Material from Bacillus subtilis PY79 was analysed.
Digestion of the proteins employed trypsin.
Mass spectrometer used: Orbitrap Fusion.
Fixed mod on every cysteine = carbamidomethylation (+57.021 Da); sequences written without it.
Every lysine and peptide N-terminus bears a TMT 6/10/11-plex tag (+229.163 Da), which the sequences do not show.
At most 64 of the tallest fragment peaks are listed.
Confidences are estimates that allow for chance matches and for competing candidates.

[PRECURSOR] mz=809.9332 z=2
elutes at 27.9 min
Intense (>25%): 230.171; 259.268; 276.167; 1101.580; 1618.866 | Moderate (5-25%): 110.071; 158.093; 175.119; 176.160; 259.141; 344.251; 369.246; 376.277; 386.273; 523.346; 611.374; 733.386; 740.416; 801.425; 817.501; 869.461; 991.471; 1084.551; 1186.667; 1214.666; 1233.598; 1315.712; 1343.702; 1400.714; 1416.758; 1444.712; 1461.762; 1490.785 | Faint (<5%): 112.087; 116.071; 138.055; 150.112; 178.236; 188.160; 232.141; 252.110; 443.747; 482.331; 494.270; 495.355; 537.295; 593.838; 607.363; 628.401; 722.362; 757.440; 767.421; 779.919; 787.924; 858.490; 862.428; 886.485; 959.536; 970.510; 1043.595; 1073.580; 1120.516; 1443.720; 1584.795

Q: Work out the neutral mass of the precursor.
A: (m/z − 1.00728) × 2 = 1617.852 Da.

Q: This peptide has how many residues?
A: Number of residues: 11.

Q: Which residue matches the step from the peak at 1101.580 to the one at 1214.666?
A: A difference of 113.086 is observed; it matches leucine or isoleucine (L/I), residue mass 113.084.

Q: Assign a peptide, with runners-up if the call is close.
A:
1. RIEEETNLETR, probability 99%

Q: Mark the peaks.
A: 112.087 is imm(R-17), 158.093 is y1-17, 175.119 is y1, 230.171 is whole tag, 259.141 is y2-17, 276.167 is y2, 386.273 is b1, 443.747 is b5^2, 482.331 is b2-17, 494.270 is b6^2, 611.374 is b3-17, 628.401 is b3, 733.386 is y6, 740.416 is b4-17, 757.440 is b4, 801.425 is p-17^2, 858.490 is a5, 862.428 is y7, 869.461 is b5-17, 886.485 is b5, 970.510 is b6-17, 991.471 is y8, 1073.580 is a7, 1084.551 is b7-17, 1101.580 is b7, 1120.516 is y9, 1186.667 is a8, 1214.666 is b8, 1233.598 is y10, 1315.712 is a9, 1343.702 is b9, 1618.866 is p